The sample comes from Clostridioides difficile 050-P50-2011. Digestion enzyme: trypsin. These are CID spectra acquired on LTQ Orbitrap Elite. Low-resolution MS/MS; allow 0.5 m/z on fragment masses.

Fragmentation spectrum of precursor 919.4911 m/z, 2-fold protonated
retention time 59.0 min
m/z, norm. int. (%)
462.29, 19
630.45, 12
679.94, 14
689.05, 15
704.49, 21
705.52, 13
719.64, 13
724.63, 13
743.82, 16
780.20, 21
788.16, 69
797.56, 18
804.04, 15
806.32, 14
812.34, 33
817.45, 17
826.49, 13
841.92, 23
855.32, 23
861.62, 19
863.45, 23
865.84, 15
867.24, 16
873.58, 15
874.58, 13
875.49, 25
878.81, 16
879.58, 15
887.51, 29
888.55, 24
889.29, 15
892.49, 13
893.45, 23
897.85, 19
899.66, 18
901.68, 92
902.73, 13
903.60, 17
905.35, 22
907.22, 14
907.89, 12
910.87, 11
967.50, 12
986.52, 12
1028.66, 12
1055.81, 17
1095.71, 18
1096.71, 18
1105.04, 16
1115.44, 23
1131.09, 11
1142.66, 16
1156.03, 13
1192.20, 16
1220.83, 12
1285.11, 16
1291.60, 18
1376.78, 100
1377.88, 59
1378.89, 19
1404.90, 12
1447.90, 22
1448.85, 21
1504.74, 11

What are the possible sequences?
KYVAPAIGQLTFDATDK
Posterior probability: 99%
Other contenders: none in contention

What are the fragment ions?
y7 = 797.56; y10 = 1095.71; y13 = 1376.78; y13++ = 689.05; y14 = 1447.90; y14++ = 724.63; b4 = 462.29; b6 = 630.45; b11 = 1142.66; b13 = 1404.90; y8-H2O = 892.49; prec-H2O++ = 910.87; y13 iso1 = 1377.88; y14 iso1 = 1448.85

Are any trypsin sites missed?
1 altogether: after K1.